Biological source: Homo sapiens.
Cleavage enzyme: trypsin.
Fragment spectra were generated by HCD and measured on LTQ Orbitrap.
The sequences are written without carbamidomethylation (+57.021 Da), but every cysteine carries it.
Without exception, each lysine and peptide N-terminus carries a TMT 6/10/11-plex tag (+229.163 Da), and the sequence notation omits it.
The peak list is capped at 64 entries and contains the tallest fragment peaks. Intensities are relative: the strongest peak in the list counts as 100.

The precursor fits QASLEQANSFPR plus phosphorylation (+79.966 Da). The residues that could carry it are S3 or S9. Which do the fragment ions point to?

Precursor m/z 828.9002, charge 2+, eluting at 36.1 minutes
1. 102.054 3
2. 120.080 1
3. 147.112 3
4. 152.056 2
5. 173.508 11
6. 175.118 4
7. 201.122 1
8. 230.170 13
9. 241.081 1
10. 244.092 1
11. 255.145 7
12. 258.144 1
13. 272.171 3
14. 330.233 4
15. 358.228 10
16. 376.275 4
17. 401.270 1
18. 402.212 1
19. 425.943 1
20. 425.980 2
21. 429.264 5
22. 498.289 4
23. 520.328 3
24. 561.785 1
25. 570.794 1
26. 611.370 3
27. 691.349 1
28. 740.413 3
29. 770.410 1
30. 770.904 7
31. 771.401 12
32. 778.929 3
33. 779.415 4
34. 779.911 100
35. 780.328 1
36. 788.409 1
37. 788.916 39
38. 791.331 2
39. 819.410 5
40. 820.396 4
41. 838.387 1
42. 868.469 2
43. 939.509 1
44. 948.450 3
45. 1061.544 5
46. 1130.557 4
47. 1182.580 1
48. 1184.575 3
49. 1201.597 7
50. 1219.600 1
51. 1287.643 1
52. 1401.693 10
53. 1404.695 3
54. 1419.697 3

The modification must be on S3, not on S9, to fit y7 at 819.410, y8 at 948.450 and y9 at 1061.544. The modification resides on S3; written in full, QAS[Phospho]LEQANSFPR.

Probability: 0.99
Explained peaks: E immonium 102.05, F immonium 120.08, y1 175.12, whole tag 230.17, y2-NH3 255.15, y2 272.17, a1 330.23, b1 358.23, a2 401.27, y3-NH3 402.21, b2 429.26, b3-H3PO4 498.29, b4-H3PO4 611.37, y6 691.35, b5-H3PO4 740.41, p-H3PO4 2+ 779.91, y7 819.41, b5 838.39, b6-H3PO4 868.47, b7-H3PO4 939.51, y8 948.45, y9 1061.54, y10-H3PO4 1130.56, y11-H3PO4 1201.60, b10-H3PO4 1287.64